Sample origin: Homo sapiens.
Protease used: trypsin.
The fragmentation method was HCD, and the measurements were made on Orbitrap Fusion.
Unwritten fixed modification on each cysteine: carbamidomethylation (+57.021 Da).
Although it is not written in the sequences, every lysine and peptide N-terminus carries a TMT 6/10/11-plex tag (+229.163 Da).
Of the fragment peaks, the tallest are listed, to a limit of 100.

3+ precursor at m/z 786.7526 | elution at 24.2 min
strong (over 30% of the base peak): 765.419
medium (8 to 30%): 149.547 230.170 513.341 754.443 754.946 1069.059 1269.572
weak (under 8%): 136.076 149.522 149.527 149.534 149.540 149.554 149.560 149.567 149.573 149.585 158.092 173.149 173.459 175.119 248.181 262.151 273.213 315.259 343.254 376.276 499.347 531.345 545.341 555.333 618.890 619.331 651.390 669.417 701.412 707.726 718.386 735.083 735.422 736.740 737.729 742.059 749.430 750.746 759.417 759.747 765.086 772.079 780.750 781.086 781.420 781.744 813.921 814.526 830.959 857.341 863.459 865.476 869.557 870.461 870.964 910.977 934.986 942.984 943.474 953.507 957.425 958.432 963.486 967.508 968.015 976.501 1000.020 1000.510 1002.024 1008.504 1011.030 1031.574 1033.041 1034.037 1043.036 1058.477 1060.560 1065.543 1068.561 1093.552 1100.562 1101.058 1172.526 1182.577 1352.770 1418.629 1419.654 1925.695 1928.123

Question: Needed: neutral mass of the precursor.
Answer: (m/z − 1.00728) × 3 = 2357.236 Da.

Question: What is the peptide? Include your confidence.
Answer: LM(+15.99)ELKPNTCYCLSVR
Confidence: 0.99

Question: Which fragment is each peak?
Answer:
136.076  imm. Y
158.092  y1-NH3
175.119  y1
230.170  cleaved tag
315.259  a1
343.254  b1
545.341  b5^2
555.333  b3-CH4SO
619.331  b3
701.412  b8^2
765.419  precursor-CH4SO^3
780.750  precursor-H2O^3
781.086  precursor-NH3^3
781.420  b9^2
813.921  y11^2
870.461  y12^2
870.964  y12^2 iso1
934.986  y13^2
942.984  b11^2
957.425  y7
958.432  y7 iso1
976.501  y14-CH4SO^2
1008.504  y14^2
1034.037  b13-H2O^2
1043.036  b13^2
1058.477  y8
1172.526  y9
1269.572  y10

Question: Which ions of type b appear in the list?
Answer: b1, b3, b5, b8, b9, b11 and b13.

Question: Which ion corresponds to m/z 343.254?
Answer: Ion b1 is the peak at m/z 343.254: the first residue (L), charge 1+.

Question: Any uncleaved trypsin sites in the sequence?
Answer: Zero missed sites.